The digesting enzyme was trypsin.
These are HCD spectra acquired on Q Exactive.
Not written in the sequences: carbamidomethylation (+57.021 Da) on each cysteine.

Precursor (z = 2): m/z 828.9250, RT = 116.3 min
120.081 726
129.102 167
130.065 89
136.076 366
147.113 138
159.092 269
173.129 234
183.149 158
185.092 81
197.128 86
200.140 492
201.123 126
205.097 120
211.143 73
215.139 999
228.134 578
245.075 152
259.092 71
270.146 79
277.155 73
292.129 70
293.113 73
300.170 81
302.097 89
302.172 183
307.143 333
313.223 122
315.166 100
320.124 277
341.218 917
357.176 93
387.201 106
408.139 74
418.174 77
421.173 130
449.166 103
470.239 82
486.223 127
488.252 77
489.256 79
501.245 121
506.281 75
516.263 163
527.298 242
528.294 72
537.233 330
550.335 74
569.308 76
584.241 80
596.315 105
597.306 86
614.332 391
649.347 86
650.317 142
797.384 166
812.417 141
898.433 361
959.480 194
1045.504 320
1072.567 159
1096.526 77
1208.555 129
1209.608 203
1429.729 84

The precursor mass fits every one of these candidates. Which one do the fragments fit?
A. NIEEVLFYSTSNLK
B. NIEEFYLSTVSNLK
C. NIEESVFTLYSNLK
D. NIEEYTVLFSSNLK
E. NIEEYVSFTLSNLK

NIEEVLFYSTSNLK, choice A. Compare the matched b and y ions: 9 for A, 5 for B, 5 for C, 5 for D and 5 for E.

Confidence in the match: 0.99
Peak labels: [(147.113, "y(1)"), (649.347, "y(6)"), (812.417, "y(7)"), (959.480, "y(8)"), (1072.567, "y(9)"), (1429.729, "y(12)"), (228.134, "b(2)"), (357.176, "b(3)"), (486.223, "b(4)"), (129.102, "y(1)-18"), (200.140, "a(2)"), (315.166, "int. SNL"), (120.081, "immonium F"), (136.076, "immonium Y")]
Likely co-fragmented peptide: FGDEYFTFITECK [z=2] - b(2) 205.097, y(2) 307.143, b(3) 320.124, b(4) 449.166, y(4) 537.233, y(5) 650.317, y(6) 797.384, y(7) 898.433, y(8) 1045.504